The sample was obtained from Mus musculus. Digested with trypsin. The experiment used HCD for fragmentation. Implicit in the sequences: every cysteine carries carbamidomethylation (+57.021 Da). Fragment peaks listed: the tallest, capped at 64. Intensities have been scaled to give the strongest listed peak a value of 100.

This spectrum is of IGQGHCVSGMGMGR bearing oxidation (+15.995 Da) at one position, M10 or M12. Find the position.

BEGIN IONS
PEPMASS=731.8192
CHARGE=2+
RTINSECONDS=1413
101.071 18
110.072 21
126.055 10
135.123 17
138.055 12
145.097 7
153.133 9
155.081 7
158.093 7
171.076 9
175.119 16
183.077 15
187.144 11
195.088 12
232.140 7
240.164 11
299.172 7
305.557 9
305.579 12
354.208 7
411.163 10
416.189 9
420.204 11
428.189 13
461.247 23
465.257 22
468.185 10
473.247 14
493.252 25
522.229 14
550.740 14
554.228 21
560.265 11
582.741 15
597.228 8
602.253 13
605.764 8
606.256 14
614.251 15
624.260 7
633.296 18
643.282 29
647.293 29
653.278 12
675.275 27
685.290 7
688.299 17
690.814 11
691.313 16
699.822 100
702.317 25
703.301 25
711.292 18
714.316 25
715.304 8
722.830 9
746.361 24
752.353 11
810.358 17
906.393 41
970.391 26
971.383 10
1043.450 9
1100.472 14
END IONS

Localized to M10: IGQGHCVSGM(ox)GMGR. Checked against b10^2+ at 522.229, b11^2+ at 550.740 and b11 at 1100.472: M10 fits, no fit for M12.

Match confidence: 95%
Annotated peaks: 175.119 = y1, 232.140 = y2, 420.204 = y4, 624.260 = y6, 711.292 = y7, 810.358 = y8, 970.391 = y9, 554.228 = y10^2+, 582.741 = y11^2+, 675.275 = y13^2+, 299.172 = b3, 493.252 = b5, 653.278 = b6, 752.353 = b7, 1043.450 = b10, 522.229 = b10^2+, 1100.472 = b11, 550.740 = b11^2+, 158.093 = y1-NH3, 560.265 = y6-CH4SO, 647.293 = y7-CH4SO, 746.361 = y8-CH4SO, 906.393 = y9-CH4SO, 643.282 = y13-CH4SO^2+, 465.257 = a5, 699.822 = parent-CH4SO^2+, 101.071 = immonium Q, 110.072 = immonium H